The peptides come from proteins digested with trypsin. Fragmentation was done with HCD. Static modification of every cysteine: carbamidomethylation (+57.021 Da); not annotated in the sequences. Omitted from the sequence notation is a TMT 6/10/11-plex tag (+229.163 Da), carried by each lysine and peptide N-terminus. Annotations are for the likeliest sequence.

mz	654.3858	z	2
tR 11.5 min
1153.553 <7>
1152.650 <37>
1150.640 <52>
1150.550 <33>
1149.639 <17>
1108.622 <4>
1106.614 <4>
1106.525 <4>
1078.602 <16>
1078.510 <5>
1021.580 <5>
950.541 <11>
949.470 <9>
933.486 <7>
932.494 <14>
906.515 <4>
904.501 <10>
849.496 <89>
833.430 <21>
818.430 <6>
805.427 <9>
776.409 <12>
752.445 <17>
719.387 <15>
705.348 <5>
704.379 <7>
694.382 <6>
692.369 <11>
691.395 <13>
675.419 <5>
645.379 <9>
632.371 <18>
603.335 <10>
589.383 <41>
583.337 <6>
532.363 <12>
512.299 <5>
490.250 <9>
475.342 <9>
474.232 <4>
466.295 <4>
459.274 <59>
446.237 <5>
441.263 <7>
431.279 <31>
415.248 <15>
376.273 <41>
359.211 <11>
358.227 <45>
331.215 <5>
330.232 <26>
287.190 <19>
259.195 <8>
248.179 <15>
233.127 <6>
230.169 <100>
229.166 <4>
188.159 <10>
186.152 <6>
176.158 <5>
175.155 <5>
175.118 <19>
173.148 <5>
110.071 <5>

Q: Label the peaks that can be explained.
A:
* 376.273 = y1 +K
* 475.342 = y2 +V
* 532.363 = y3 +G
* 589.383 = y4 +G
* 752.445 = y5 +Y
* 849.496 = y6 +P
* 950.541 = y7 +T
* 1021.580 = y8 +A
* 287.190 = b1 +G
* 358.227 = b2 +A
* 459.274 = b3 +T
* 719.387 = b5 +PY
* 776.409 = b6 +G
* 833.430 = b7 +G
* 932.494 = b8 +V
* 441.263 = b3-H2O
* 259.195 = a1
* 330.232 = a2
* 431.279 = a3
* 691.395 = a5
* 904.501 = a8
* 645.379 = p-H2O++
* 474.232 = internal PYGGV
* 230.169 = tag ion

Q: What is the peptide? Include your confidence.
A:
1. GATPYGGVK 0.99